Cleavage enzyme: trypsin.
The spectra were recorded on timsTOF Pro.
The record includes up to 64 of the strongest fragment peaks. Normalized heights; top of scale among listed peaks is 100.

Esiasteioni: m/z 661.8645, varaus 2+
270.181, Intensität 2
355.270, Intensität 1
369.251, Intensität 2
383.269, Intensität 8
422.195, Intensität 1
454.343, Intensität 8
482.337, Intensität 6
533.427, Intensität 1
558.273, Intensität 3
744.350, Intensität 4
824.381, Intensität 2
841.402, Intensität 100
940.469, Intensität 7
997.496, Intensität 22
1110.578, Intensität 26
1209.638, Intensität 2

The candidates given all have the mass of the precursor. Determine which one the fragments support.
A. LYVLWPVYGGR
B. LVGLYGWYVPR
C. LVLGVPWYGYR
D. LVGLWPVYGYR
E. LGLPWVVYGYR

Candidate C: LVLGVPWYGYR.

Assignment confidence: near certain
Peak labels: 270.181 [internal VLG], 355.270 [a4], 369.251 [internal VLGV], 383.269 [b4], 454.343 [a5], 482.337 [b5], 558.273 [y4], 744.350 [y5], 824.381 [y6-NH3], 841.402 [y6], 940.469 [y7], 997.496 [y8], 1110.578 [y9], 1209.638 [y10]